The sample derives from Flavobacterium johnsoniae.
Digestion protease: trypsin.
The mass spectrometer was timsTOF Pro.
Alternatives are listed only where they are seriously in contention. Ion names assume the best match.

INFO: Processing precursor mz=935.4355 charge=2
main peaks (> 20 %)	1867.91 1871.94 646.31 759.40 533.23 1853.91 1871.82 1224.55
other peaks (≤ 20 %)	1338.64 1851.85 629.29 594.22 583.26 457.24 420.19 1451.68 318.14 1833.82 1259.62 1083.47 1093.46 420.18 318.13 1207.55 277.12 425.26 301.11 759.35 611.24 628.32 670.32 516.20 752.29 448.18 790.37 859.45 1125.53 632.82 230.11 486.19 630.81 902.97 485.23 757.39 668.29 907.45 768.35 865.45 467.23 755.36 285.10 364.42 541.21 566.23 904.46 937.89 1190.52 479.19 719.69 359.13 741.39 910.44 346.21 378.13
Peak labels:
y3 318.14
y5 533.23
y6 646.31
y7 759.40
y12 1259.62
b4 448.18
b5 611.24
b11 1224.55
b13 1451.68
y3-NH3 301.11
y5-NH3 516.20
y6-NH3 629.29
y7-H2O 741.39
b3-H2O 359.13
b5-NH3 594.22
b7-NH3 752.29
b10-H2O 1093.46
a4 420.19
int LNTQ 457.24
First choice: FDNAYGTNDLILNTQGN
Estimated probability: 0.90
Modifications: none
Precursor error: +1.3 ppm
Explained intensity: 37%
From protein: Copper-binding protein MbnP-like domain-containing protein (SAMN05444388_102587, A0A1M5JL08)
Protein's organism: Flavobacterium johnsoniae
Order taken from the database: F1-A4, G6-L10, Q15-N17